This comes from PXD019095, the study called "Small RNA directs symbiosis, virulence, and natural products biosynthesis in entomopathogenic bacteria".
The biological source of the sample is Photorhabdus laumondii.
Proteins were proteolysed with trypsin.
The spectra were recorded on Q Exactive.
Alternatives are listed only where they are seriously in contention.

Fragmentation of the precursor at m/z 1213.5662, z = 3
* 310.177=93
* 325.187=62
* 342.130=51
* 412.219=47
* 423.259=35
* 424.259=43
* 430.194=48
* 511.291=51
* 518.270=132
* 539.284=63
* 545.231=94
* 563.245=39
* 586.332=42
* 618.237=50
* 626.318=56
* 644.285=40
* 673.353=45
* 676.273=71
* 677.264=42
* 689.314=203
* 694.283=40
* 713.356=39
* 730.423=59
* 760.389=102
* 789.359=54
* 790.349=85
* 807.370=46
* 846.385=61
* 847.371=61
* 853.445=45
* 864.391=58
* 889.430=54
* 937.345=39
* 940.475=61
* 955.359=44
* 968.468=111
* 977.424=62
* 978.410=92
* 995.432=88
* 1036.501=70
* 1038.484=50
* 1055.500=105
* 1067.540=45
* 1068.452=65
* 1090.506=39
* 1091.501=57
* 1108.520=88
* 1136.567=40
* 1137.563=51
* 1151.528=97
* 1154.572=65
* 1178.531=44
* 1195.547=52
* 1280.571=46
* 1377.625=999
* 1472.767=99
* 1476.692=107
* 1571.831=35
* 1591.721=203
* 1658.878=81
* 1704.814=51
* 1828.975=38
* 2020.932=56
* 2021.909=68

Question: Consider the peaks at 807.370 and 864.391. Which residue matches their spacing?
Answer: Subtraction gives 57.021, which matches the residue mass of glycine (G) (57.021).

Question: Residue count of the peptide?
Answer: 32 residues long.

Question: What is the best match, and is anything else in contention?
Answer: {"EAFNTMLGMISPNLVDSNLDVPEDFESSYIYK": "high, 99%"}

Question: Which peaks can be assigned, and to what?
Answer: 310.177 (y(2)) | 325.187 (int(PNL)) | 342.130 (int(PED)) | 412.219 (int(ISPN)) | 423.259 (y(3)) | 424.259 (int(PNLV)) | 430.194 (int(DSNL)) | 539.284 (int(PNLVD)) | 545.231 (b(5)-18) | 563.245 (b(5)) | 586.332 (y(4)) | 618.237 (int(PEDFE)) | 626.318 (int(PNLVDS)) | 673.353 (y(5)) | 676.273 (b(6)-18) | 677.264 (b(6)-17) | 689.314 (y(11)^2) | 694.283 (b(6)) | 760.389 (y(6)) | 789.359 (b(7)-18) | 790.349 (b(7)-17) | 807.370 (b(7)) | 846.385 (b(8)-18) | 847.371 (b(8)-17) | 864.391 (b(8)) | 889.430 (y(7)) | 977.424 (b(9)-18) | 978.410 (b(9)-17) | 995.432 (b(9)) | 1036.501 (y(8)) | 1090.506 (b(10)-18) | 1091.501 (b(10)-17) | 1108.520 (b(10)) | 1151.528 (y(9)) | 1178.531 (b(11)-17) | 1195.547 (b(11)) | 1280.571 (y(10)) | 1377.625 (y(11)) | 1476.692 (y(12)) | 1591.721 (y(13)) | 1704.814 (y(14)) | 2020.932 (y(17)) | 2021.909 (y(17) isotope)

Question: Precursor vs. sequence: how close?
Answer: That is an error of -2.1 ppm, since the calculated m/z is 1213.5687.

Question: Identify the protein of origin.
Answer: Uncharacterized protein (GPY51_18475, A0A6L9JVK7), residues 76 to 107.